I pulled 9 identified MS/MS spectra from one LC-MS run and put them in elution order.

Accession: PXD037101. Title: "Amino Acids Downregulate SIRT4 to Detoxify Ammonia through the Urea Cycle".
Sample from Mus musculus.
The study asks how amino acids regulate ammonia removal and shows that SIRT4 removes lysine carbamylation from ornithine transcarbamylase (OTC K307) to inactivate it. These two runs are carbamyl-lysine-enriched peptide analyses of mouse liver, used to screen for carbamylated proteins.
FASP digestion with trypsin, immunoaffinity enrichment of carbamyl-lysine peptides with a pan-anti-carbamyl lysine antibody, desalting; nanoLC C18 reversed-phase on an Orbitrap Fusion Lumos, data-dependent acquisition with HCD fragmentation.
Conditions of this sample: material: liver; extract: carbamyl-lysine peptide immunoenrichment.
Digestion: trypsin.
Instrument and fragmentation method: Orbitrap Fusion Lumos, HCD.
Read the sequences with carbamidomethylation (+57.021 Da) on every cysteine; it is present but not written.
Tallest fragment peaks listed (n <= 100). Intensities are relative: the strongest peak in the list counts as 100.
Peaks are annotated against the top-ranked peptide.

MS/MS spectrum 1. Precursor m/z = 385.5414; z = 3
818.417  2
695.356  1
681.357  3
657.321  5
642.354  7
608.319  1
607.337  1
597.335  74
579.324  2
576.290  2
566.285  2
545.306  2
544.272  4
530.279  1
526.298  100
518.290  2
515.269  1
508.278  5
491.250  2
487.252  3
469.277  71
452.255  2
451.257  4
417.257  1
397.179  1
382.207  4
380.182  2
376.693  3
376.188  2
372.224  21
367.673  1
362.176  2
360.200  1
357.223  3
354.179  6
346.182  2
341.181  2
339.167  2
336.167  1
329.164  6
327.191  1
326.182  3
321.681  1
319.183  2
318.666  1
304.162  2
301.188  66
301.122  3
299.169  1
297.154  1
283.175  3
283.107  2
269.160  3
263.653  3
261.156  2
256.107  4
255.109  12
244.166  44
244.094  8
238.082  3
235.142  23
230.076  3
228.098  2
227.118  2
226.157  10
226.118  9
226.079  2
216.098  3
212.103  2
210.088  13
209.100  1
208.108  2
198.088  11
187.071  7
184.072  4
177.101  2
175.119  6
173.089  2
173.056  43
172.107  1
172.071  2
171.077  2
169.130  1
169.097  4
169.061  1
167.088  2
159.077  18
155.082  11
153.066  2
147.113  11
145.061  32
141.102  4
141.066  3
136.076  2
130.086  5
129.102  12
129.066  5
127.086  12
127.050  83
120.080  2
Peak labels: 175.119 [y1] | 304.162 [y2] | 518.290 [y4] | 681.357 [y5] | 341.181 [y5²⁺] | 818.417 [y6] | 136.076 [immonium Y]
Shortlist:
  KAHHYTIER (85%)
  something else (15%)
Error: +2.7 ppm; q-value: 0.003
Likely also present: GDAGPAGPK, 2+, precursor 385.20. Ions: 147.113 [y1] | 173.056 [b2] | 244.094 [b3] | 244.166 [y2] | 301.188 [y3] | 372.224 [y4] | 469.277 [y5] | 526.298 [y6] | 597.335 [y7]

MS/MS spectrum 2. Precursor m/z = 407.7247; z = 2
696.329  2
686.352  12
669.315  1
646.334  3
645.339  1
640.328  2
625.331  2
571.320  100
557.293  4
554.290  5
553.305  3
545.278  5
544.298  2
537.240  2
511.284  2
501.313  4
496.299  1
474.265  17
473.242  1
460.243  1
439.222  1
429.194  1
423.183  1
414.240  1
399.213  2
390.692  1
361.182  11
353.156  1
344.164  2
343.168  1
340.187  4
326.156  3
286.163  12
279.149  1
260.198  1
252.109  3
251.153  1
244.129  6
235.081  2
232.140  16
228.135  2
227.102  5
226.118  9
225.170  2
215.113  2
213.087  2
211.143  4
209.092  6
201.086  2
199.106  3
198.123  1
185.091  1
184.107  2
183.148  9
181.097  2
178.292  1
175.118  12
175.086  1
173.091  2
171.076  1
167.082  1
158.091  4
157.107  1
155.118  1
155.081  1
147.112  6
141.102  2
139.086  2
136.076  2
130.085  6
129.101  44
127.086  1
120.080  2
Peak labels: 175.118 [y1] | 232.140 [y2] | 361.182 [y3] | 474.265 [y4] | 571.320 [y5] | 286.163 [y5²⁺] | 686.352 [y6] | 244.129 [b2] | 640.328 [b6] | 157.107 [y1-H2O] | 158.091 [y1-NH3] | 215.113 [y2-NH3] | 343.168 [y3-H2O] | 553.305 [y5-H2O] | 554.290 [y5-NH3] | 669.315 [y6-NH3] | 226.118 [b2-H2O] | 227.102 [b2-NH3] | 399.213 [parent-NH3²⁺] | 183.148 [internal-PL-CO] | 185.091 [internal-DP-CO] | 211.143 [internal-PL] | 213.087 [internal-DP] | 340.187 [internal-PLE]
Shortlist:
  KDPLEGR (99%)
Error: +0.5 ppm; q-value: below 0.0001

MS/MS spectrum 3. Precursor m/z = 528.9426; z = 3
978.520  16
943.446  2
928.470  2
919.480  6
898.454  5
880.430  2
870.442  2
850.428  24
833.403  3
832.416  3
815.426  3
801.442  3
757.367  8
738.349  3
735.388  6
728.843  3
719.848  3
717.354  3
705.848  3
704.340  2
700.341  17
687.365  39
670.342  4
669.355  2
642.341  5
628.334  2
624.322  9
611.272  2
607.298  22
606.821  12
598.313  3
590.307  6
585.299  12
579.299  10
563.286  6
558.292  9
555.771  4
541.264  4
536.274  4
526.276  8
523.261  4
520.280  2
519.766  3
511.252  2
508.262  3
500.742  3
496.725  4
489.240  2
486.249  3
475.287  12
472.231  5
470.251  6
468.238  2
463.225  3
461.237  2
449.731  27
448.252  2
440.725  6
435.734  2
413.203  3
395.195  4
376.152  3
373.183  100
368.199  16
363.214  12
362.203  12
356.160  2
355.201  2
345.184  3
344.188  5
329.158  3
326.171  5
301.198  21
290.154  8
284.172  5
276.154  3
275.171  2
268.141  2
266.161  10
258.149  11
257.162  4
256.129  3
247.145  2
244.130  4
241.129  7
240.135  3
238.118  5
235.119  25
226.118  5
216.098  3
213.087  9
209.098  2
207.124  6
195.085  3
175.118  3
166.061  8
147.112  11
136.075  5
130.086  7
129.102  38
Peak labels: 147.112 [y1] | 275.171 [y2] | 362.203 [y3] | 475.287 [y4] | 590.307 [y5] | 687.365 [y6] | 344.188 [y6²⁺] | 850.428 [y7] | 978.520 [y8] | 558.292 [y9²⁺] | 606.821 [y10²⁺] | 373.183 [b3] | 607.298 [b5] | 735.388 [b6] | 368.199 [b6²⁺] | 898.454 [b7] | 449.731 [b7²⁺] | 555.771 [b9²⁺] | 719.848 [b12²⁺] | 129.102 [y1-H2O] | 130.086 [y1-NH3] | 257.162 [y2-H2O] | 258.149 [y2-NH3] | 669.355 [y6-H2O] | 670.342 [y6-NH3] | 832.416 [y7-H2O] | 833.403 [y7-NH3] | 598.313 [y10-NH3²⁺] | 241.129 [b2-NH3] | 356.160 [b3-NH3] | 880.430 [b7-H2O] | 440.725 [b7-H2O²⁺] | 345.184 [a3] | 579.299 [a5] | 523.261 [parent-NH3³⁺] | 207.124 [internal-PH-CO] | 213.087 [internal-DP] | 216.098 [internal-SQ] | 235.119 [internal-PH] | 266.161 [internal-HK] | 326.171 [internal-PDI] | 363.214 [internal-PHK] | 376.152 [internal-YPD] | 413.203 [internal-PDIS] | 526.276 [internal-PHKY] | 541.264 [internal-PDISQ] | 136.075 [immonium Y]
Shortlist:
  TRDPHKYPDISQK (99%)
Error: +0.2 ppm; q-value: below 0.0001

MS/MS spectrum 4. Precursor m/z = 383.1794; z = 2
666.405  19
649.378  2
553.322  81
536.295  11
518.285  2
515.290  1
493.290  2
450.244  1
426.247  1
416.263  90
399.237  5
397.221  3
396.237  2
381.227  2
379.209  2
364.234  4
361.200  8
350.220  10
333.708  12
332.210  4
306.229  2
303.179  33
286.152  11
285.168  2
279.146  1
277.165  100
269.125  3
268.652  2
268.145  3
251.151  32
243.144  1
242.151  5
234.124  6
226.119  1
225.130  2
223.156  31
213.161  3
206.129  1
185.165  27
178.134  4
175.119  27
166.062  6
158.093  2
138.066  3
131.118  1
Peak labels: 175.119 [y1] | 303.179 [y3] | 450.244 [y4] | 158.093 [y1-NH3] | 285.168 [y3-H2O] | 286.152 [y3-NH3]
Shortlist:
  GEEFAGR (90%)
Error: -1.4 ppm; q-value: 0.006

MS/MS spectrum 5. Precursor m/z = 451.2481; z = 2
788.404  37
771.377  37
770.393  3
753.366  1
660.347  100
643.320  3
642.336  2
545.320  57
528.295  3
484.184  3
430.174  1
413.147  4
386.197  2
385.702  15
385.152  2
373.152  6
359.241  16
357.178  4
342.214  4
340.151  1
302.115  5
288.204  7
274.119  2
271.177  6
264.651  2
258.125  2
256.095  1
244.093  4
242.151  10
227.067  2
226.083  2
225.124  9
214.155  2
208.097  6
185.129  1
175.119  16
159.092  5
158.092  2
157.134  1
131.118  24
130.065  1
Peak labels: 175.119 [y1] | 288.204 [y2] | 359.241 [y3] | 545.320 [y4] | 660.347 [y5] | 788.404 [y6] | 242.151 [b2] | 357.178 [b3] | 158.092 [y1-NH3] | 271.177 [y2-NH3] | 342.214 [y3-NH3] | 528.295 [y4-NH3] | 264.651 [y4-NH3²⁺] | 642.336 [y5-H2O] | 643.320 [y5-NH3] | 770.393 [y6-H2O] | 771.377 [y6-NH3] | 385.702 [y6-H2O²⁺] | 386.197 [y6-NH3²⁺] | 225.124 [b2-NH3] | 340.151 [b3-NH3] | 214.155 [a2] | 157.134 [internal-AL-CO] | 185.129 [internal-AL] | 244.093 [internal-QD] | 258.125 [internal-WA] | 274.119 [internal-DW-CO] | 302.115 [internal-DW] | 373.152 [internal-DWA] | 430.174 [internal-QDW] | 159.092 [immonium W]
Shortlist:
  LQDWALR (99%)
Error: -0.1 ppm; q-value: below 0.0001

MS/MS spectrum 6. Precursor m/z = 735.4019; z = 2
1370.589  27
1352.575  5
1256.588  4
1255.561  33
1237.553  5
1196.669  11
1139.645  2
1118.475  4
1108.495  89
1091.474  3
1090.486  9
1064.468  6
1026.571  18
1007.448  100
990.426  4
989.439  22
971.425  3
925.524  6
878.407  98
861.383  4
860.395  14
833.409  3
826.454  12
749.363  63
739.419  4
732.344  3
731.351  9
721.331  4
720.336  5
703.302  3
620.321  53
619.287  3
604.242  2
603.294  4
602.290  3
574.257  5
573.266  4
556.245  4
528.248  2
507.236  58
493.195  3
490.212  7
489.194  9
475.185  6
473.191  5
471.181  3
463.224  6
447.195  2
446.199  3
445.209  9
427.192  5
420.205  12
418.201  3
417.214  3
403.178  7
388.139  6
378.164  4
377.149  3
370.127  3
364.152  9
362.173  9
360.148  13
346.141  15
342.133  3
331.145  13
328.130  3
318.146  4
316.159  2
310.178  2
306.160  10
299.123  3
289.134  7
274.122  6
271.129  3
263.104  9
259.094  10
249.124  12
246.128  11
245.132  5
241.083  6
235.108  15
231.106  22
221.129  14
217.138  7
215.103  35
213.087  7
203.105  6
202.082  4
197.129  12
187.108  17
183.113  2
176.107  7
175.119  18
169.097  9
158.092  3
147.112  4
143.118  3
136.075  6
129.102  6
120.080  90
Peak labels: 175.119 [y1] | 739.419 [y7] | 826.454 [y8] | 925.524 [y9] | 1026.571 [y10] | 1139.645 [y11] | 1196.669 [y12] | 274.122 [b2] | 331.145 [b3] | 158.092 [y1-NH3] | 246.128 [a2]
Shortlist:
  CLGITVSGGIHISR (90%)
Error: +4.9 ppm; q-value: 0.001
Likely also present: VDFTEEEISNMR, 2+, precursor 735.33. Ions: 215.103 [b2] | 306.160 [y2] | 362.173 [b3] | 420.205 [y3] | 507.236 [y4] | 620.321 [y5] | 749.363 [y6] | 878.407 [y7] | 1007.448 [y8] | 1108.495 [y9] | 1255.561 [y10] | 1370.589 [y11]

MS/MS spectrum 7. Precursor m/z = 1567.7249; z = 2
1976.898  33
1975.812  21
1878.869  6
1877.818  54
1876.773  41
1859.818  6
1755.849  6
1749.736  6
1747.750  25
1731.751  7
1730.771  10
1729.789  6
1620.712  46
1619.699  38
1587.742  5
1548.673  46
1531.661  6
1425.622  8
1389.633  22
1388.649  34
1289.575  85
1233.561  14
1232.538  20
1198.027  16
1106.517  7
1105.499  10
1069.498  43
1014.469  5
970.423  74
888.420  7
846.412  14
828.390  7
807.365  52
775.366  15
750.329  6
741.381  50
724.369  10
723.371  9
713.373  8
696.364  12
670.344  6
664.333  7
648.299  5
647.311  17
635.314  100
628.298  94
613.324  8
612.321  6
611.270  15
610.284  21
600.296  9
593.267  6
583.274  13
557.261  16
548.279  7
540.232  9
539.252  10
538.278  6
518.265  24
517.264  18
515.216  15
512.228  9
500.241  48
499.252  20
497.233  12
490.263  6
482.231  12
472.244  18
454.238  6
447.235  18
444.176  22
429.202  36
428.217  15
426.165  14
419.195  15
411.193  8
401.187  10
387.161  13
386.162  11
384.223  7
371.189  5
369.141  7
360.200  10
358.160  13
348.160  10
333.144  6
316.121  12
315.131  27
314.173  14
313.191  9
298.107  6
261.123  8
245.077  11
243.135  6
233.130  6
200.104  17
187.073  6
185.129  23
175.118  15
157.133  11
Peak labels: 175.118 [y1] | 360.200 [y3] | 447.235 [y4] | 548.279 [y5] | 635.314 [y6] | 750.329 [y7] | 807.365 [y8] | 970.423 [y9] | 1069.498 [y10] | 1232.538 [y11] | 1289.575 [y12] | 1388.649 [y13] | 1548.673 [y14] | 1619.699 [y15] | 1747.750 [y16] | 185.129 [b2] | 314.173 [b3] | 429.202 [b4] | 500.241 [b5] | 628.298 [b6] | 741.381 [b7] | 1531.661 [y14-NH3] | 1730.771 [y16-NH3] | 1859.818 [y17-NH3] | 411.193 [b4-H2O] | 482.231 [b5-H2O] | 610.284 [b6-H2O] | 611.270 [b6-NH3] | 723.371 [b7-H2O] | 1729.789 [b16-NH3] | 157.133 [a2] | 472.244 [a5] | 600.296 [a6] | 187.073 [internal-DA] | 200.104 [internal-AQ] | 233.130 [internal-PY-CO] | 243.135 [internal-LE] | 245.077 [internal-ED] | 261.123 [internal-PY] | 315.131 [internal-DAQ] | 333.144 [internal-STSG] | 358.160 [internal-LED] | 419.195 [internal-PYSA] | 428.217 [internal-DAQI] | 444.176 [internal-EDAQ] | 518.265 [internal-PYSAV] | 1620.712 [y15 M+1]
Shortlist:
  ALEDAQIPYSAVEQACVGYVYGDSTSGQR (99%)
Error: +1.7 ppm; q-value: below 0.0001

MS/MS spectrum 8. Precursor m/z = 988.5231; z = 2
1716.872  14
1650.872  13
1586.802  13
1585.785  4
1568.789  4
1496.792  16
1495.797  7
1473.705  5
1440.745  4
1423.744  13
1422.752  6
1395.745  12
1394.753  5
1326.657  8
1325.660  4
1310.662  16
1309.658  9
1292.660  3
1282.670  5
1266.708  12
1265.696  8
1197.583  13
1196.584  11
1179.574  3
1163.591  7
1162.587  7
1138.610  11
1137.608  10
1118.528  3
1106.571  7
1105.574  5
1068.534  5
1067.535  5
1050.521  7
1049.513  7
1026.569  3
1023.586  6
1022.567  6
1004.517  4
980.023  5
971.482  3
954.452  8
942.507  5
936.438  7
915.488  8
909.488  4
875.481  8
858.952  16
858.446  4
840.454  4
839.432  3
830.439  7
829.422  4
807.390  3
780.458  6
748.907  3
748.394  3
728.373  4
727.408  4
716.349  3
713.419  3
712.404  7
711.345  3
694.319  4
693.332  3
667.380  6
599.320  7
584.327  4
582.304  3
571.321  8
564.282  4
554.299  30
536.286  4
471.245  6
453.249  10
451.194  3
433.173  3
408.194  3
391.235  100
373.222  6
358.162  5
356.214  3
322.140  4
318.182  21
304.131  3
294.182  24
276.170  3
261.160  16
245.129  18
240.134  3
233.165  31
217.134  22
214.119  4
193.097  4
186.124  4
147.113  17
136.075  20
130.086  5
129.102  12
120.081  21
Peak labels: 147.113 [y1] | 294.182 [y2] | 391.235 [y3] | 554.299 [y4] | 667.380 [y5] | 780.458 [y6] | 1137.608 [y9] | 1265.696 [y10] | 1394.753 [y11] | 1495.797 [y12] | 748.394 [y12²⁺] | 858.446 [y14²⁺] | 261.160 [b2] | 318.182 [b3] | 711.345 [b6] | 839.432 [b7] | 954.452 [b8] | 1067.535 [b9] | 1196.584 [b10] | 1309.658 [b11] | 1422.752 [b12] | 1585.785 [b13] | 915.488 [b15²⁺] | 129.102 [y1-H2O] | 130.086 [y1-NH3] | 276.170 [y2-H2O] | 373.222 [y3-H2O] | 536.286 [y4-H2O] | 564.282 [b5-H2O] | 693.332 [b6-H2O] | 936.438 [b8-H2O] | 1049.513 [b9-H2O] | 1050.521 [b9-NH3] | 1179.574 [b10-NH3] | 1292.660 [b11-NH3] | 1568.789 [b13-NH3] | 233.165 [a2] | 980.023 [parent-NH3²⁺] | 217.134 [internal-PF-CO] | 245.129 [internal-PF] | 322.140 [internal-GYT] | 358.162 [internal-DLE] | 408.194 [internal-YPF] | 471.245 [internal-DLEL] | 120.081 [immonium F] | 136.075 [immonium Y] | 1068.534 [b9 M+1] | 1138.610 [y9 M+1] | 1197.583 [b10 M+1] | 1266.708 [y10 M+1]
Shortlist:
  FLGYTEKDLELLYPFK (99%)
Error: -1.3 ppm; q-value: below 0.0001

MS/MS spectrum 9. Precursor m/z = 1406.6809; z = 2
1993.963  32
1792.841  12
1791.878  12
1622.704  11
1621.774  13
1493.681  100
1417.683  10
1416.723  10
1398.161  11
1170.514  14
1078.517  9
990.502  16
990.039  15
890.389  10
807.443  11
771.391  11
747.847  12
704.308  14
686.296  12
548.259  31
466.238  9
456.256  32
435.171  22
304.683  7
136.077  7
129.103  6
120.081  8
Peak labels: 456.256 [y4] | 1493.681 [y15] | 1621.774 [y16] | 1791.878 [y18] | 435.171 [b4] | 548.259 [b5] | 1078.517 [b10] | 1416.723 [b13] | 704.308 [b7-H2O] | 890.389 [b8-H2O] | 1398.161 [parent-NH3²⁺] | 120.081 [immonium F]
Shortlist:
  [+42.0106]-MFGGLSSWLGLKPPEGAAAEGEEPPSR (90%)
Error: -2.3 ppm; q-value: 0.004